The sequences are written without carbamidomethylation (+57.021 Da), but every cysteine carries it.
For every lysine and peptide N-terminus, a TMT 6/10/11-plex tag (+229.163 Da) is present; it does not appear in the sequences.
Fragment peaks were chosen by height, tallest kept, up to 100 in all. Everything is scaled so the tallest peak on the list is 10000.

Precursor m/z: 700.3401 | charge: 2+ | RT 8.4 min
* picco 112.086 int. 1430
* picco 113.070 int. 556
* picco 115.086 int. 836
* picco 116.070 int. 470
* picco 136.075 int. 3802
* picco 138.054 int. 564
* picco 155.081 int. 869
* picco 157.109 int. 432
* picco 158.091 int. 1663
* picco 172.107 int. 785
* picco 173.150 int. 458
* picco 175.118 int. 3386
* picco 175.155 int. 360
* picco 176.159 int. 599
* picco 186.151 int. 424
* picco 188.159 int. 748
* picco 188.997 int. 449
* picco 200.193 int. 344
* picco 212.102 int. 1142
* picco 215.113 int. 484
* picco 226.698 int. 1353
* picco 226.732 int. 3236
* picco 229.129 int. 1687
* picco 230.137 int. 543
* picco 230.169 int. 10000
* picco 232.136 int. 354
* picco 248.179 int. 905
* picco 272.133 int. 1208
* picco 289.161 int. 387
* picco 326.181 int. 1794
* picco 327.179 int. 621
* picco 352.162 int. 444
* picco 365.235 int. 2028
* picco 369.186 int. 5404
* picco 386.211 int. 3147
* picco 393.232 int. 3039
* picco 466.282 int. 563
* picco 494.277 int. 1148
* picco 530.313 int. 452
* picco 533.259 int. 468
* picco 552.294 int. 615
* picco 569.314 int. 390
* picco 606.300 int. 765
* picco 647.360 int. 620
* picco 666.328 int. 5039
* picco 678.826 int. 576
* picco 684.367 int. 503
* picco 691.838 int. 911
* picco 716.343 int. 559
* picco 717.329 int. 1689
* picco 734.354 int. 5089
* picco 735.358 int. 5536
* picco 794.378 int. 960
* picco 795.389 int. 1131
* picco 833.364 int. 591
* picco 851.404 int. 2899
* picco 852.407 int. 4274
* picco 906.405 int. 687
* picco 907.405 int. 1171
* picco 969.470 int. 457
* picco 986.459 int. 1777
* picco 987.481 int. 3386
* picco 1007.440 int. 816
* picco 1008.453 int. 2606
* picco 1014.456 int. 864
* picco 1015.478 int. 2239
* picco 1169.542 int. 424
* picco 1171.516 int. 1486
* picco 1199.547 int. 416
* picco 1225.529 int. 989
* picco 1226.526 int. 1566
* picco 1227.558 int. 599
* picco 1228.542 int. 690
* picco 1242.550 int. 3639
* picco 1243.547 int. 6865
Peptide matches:
1. YTGDQGYPGGR | 99%
Theoretical neutral mass: 1398.6731 Da
Explained intensity: 51%
Bond coverage: 9 of 10
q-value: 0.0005
Neutral mass: 1398.666 Da
Stretches of unproven order: G3-D4
Assignments: 112.09 [imm R-NH3], 136.08 [imm Y], 157.11 [y1-H2O], 158.09 [y1-NH3], 175.12 [y1], 212.10 [internal PGG], 215.11 [y2-NH3], 230.17 [cleaved tag], 232.14 [y2], 272.13 [y3-NH3], 289.16 [y3], 365.24 [a1], 369.19 [y4-NH3], 386.21 [y4], 393.23 [b1], 466.28 [a2], 494.28 [b2], 606.30 [y6], 666.33 [b4], 691.84 [p-NH3^2], 717.33 [y7-NH3], 734.35 [y7], 794.38 [b5], 851.40 [b6], 906.41 [y9], 986.46 [a7], 1007.44 [y10], 1014.46 [b7], 1225.53 [b10]

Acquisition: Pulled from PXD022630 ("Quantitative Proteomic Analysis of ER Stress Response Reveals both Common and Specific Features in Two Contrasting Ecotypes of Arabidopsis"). The sample was obtained from Arabidopsis thaliana. Experimental condition: material: whole seedlings. Proteolytic enzyme: trypsin. Acquisition: HCD on Q Exactive.